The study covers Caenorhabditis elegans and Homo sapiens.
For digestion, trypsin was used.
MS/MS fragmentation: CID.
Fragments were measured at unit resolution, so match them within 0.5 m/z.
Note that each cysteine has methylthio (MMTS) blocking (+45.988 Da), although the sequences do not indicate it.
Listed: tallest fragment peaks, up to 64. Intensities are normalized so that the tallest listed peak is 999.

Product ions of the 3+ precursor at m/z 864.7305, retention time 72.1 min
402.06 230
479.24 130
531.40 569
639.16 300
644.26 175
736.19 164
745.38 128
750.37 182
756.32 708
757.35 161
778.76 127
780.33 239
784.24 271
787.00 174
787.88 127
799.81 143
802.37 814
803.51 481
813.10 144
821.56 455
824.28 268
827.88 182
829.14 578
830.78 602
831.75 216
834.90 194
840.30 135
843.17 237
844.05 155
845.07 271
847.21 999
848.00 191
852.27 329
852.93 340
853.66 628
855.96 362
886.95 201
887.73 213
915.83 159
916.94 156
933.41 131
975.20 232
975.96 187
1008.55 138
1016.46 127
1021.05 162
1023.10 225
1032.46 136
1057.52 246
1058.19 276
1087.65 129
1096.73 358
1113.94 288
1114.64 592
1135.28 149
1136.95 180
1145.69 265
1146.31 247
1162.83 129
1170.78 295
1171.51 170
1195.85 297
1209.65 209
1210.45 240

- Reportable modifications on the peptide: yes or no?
  No, none.

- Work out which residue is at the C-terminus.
  Arginine, symbol R.

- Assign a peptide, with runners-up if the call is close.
  AIEIDNKCDFAYETMGTIEVQR
Reliability: 0.99

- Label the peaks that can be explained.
  - 402.06: y3 or y7^2+
- 531.40: y4
- 644.26: y5
- 745.38: y6
- 802.37: y7
- 803.51: y7 isotope
- 821.56: b14-18^2+ or y14-18^2+
- 830.78: y14^2+ or b14^2+
- 933.41: y8 or b8
- 975.20: b17^2+
- 1145.69: b20^2+
- 1209.65: b21^2+

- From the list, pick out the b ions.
  b17, b20 and b21.

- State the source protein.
  Mitochondrial import receptor subunit TOM70 (TOMM70, O94826, Homo sapiens), residues 537 to 558.

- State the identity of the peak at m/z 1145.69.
  m/z 1145.69 is b20^2+: the first 20 residues (AIEIDNKCDFAYETMGTIEV), charge 2+.

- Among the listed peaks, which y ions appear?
  y4, y5, y6 and y7.